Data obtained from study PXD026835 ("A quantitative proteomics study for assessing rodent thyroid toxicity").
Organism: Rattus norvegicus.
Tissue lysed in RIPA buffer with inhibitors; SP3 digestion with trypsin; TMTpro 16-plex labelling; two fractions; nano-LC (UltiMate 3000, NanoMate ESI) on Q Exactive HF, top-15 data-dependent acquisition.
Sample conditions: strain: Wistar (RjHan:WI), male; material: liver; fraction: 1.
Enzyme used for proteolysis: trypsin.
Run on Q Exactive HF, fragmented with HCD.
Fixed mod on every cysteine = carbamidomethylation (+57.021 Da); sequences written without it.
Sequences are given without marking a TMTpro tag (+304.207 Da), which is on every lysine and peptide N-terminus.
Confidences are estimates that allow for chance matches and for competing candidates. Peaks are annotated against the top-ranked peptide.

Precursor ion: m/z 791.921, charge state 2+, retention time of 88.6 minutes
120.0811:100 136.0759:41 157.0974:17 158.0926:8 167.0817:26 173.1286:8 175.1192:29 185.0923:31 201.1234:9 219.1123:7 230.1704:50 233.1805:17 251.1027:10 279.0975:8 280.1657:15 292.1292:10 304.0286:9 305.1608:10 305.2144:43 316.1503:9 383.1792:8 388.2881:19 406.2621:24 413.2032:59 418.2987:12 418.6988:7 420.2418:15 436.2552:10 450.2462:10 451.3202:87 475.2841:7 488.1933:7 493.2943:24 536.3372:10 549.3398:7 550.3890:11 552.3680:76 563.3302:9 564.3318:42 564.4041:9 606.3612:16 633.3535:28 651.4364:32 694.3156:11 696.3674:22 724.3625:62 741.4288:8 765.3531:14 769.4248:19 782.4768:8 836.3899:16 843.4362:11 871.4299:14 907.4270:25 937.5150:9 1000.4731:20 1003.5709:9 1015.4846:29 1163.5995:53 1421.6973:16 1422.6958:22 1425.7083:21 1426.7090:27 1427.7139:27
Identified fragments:
* 175.1192 = y1 +R
* 450.2462 = y4 +GAF
* 563.3302 = y5 +L
* 1003.5709 = y11
* 1163.5995 = y12 +C
* 420.2418 = b1 +D
* 694.3156 = b4 +CGG
* 765.3531 = b5 +A
* 836.3899 = b6 +A
* 907.4270 = b7 +A
* 158.0926 = y1-NH3
* 305.1608 = y2-NH3
* 120.0811 = Imm-F
* 305.2144 = intact tag
Suggested sequence: DCGGAAAILGAFR
Reliability: 99%
Mods: only the fixed ones | Elemental formula: C62[13C]7H112N18[15N]2O20S | Monoisotopic mass: 1581.8258 Da | Cleavages seen: 9 of 12 | Taxon: Rattus norvegicus | Measured neutral mass: 1581.827 Da | Order not fixed by the main ion series: G10-F12